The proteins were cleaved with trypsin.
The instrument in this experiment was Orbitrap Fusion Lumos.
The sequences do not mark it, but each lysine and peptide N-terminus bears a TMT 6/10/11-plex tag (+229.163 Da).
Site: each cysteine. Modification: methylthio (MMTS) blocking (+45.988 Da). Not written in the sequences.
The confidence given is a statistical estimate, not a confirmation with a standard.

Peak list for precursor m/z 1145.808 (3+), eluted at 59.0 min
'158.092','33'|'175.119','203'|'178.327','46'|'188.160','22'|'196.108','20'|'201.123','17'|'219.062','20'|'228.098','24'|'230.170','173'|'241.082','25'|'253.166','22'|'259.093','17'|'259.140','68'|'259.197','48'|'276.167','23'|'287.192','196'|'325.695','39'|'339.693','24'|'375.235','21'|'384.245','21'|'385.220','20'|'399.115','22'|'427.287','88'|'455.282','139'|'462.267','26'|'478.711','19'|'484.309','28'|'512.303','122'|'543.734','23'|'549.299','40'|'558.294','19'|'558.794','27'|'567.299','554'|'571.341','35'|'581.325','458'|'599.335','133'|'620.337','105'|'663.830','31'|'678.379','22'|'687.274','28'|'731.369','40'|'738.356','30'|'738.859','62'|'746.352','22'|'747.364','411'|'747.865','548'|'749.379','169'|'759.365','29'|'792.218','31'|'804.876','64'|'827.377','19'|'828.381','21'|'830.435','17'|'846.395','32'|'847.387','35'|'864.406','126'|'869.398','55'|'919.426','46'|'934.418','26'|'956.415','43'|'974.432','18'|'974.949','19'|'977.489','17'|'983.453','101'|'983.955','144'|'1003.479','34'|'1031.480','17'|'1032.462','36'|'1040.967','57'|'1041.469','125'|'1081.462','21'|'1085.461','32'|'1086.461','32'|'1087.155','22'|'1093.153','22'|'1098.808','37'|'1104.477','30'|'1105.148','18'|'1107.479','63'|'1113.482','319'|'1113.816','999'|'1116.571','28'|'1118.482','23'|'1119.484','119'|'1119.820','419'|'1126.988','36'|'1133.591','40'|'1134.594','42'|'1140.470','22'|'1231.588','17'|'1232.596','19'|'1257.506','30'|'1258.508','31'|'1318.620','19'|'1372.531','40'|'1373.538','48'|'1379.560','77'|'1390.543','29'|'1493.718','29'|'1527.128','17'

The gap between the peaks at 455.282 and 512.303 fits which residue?
gap=57.021; residue=glycine (G); residue mass=57.021

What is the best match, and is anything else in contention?
GPAGS(+79.97)PCEEGDDVEEDGTSDLRDEASSVTR
Confidence in the match: 99%

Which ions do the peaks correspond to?
| m/z | ion |
|---|---|
| 158.092 | y1-NH3 |
| 175.119 | y1 |
| 201.123 | int. VT |
| 230.170 | cleaved tag |
| 241.082 | int. EE-H2O |
| 259.093 | int. EE |
| 259.140 | y2-NH3 |
| 259.197 | a1 |
| 276.167 | y2 |
| 287.192 | b1 |
| 375.235 | y3 |
| 384.245 | b2 |
| 385.220 | int. DLR |
| 427.287 | a3 |
| 455.282 | b3 |
| 462.267 | y4 |
| 484.309 | a4 |
| 512.303 | b4 |
| 549.299 | y5 |
| 558.294 | y10-H2O^2 |
| 567.299 | y10^2 |
| 581.325 | b5-H3PO4 |
| 620.337 | y6 |
| 678.379 | b6-H3PO4 |
| 731.369 | y7-H2O |
| 738.356 | y14-H2O^2 |
| 747.364 | y14^2 |
| 747.865 | y14^2 isotope |
| 749.379 | y7 |
| 804.876 | y15^2 |
| 827.377 | b7-H3PO4 |
| 846.395 | y8-H2O |
| 847.387 | y8-NH3 |
| 864.406 | y8 |
| 869.398 | y16^2 |
| 956.415 | b8-H3PO4 |
| 974.949 | y18-NH3^2 |
| 983.453 | y18^2 |
| 983.955 | y18^2 isotope |
| 1003.479 | y9-NH3 |
| 1032.462 | y19-NH3^2 |
| 1040.967 | y19^2 |
| 1041.469 | y19^2 isotope |
| 1085.461 | b9-H3PO4 |
| 1086.461 | b9-H3PO4 isotope |
| 1116.571 | y10-NH3 |
| 1118.482 | y21-NH3^2 |
| 1126.988 | y21^2 |
| 1133.591 | y10 |
| 1134.594 | y10 isotope |
| 1231.588 | y11-NH3 |
| 1232.596 | y11-NH3 isotope |
| 1257.506 | b11-H3PO4 |
| 1258.508 | b11-H3PO4 isotope |
| 1318.620 | y12-NH3 |
| 1372.531 | b12-H3PO4 |
| 1373.538 | b12-H3PO4 isotope |
| 1493.718 | y14 |

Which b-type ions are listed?
b1, b2, b3 and b4.